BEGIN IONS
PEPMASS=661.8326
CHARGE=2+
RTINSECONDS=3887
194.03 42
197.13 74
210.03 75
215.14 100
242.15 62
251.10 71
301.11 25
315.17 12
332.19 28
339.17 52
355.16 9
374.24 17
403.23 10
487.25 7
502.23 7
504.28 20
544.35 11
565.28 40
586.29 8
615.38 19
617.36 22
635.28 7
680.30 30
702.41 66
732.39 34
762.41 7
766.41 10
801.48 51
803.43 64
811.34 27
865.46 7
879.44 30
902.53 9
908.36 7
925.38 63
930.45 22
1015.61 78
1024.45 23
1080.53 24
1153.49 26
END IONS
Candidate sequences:
1. EINYADLTANAK - 99%
Chemical formula: C57H91N15O21
Theoretical neutral mass: 1321.6514 Da
Error: -0.6 ppm
Share of listed intensity explained: 29%
Cleavages seen: 7 of 11
Observed mass: 1321.651 Da
Termini: one end was not made by the enzyme
Fragment ions:
a2: 215.14
y3-17: 315.17
y3: 332.19
b3-18: 339.17
y4: 403.23
y5-17: 487.25
b4-18: 502.23
y5: 504.28
y6: 617.36
y7: 732.39
y8: 803.43
y10: 1080.53

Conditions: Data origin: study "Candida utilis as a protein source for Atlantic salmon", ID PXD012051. This sample is of Salmo salar origin. Protein digestion was performed with trypsin. Recorded on Q Exactive.